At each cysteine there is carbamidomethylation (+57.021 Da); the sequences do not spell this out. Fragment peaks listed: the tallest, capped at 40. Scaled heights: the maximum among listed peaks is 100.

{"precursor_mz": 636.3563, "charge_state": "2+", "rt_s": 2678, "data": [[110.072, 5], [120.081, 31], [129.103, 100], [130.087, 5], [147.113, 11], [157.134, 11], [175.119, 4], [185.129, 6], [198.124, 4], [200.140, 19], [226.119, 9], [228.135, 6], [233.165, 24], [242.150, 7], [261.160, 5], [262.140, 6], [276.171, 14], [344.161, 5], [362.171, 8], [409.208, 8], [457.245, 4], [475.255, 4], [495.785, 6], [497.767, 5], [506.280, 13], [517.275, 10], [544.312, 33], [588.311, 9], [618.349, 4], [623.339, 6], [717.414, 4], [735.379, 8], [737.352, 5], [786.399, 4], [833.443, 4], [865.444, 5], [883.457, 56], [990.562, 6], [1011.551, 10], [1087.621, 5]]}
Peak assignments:
mz,ion
147.113,y1
262.140,y2
409.208,y3
623.339,y5
786.399,y6
883.457,y7
1011.551,y8
506.280,y8++
261.160,b2
129.103,y1-H2O
130.087,y1-NH3
865.444,y7-H2O
497.767,y8-NH3++
233.165,a2
344.161,int PYT-H2O
362.171,int PYT
475.255,int PYTI
737.352,int PYTIFD
120.081,immonium F
Peptide: LFKPYTIFDK
Reliability: 99%
Elemental formula: C64H94N12O15 | Precursor mass error: +1.5 ppm | Matched intensity: 63% | Backbone bonds with an ion: 7 of 9 | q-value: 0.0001 | Organism: Photorhabdus laumondii | Order taken from the database: L1-F2, T6-I7

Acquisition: This sample is of Photorhabdus laumondii origin. Cleavage enzyme: trypsin. Instrument for these spectra: Q Exactive.